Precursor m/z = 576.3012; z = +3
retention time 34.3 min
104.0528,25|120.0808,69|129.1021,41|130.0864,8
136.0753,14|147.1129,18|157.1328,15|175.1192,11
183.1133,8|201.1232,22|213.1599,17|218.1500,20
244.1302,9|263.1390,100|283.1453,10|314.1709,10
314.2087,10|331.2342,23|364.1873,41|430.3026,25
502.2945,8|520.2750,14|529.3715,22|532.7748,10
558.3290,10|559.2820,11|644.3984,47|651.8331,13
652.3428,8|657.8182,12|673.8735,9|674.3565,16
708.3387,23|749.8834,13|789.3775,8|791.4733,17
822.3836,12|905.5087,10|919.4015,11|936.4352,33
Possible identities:
1) KDYLGMNNFDVVLAK - 99%
PTMs: none | Precursor mass error: +3.3 ppm | Cleavages seen: 11 of 14 | Taxon: Cellulophaga lytica | Neutral mass: 1725.882 Da | Specificity: one end was not made by the enzyme | Residues the ladder does not order: K1-D2, Y3-L4, G5-M6
Marked peaks: y1 147.1129, y2 218.1500, y3 331.2342, y4 430.3026, y5 529.3715, y6 644.3984, y7 791.4733, y8 905.5087, b2 244.1302, b4 520.2750, b6 708.3387, b7 822.3836, y1-18 129.1021, y1-17 130.0864, y2-17 201.1232, y3-17 314.2087, y12-17^2 652.3428, b5-18 559.2820, b8-17 919.4015, int VL 213.1599, int DVV 314.1709, Imm-M 104.0528, Imm-F 120.0808, Imm-Y 136.0753

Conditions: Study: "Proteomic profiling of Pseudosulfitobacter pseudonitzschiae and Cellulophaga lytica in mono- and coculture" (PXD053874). The study covers Cellulophaga lytica and Pseudosulfitobacter pseudonitzschiae. Conditions of this sample: material: cells from agar colonies; medium: RMAR agar (1.2% agar). Protein cleavage by trypsin. Instrument: Orbitrap Exploris 480, HCD.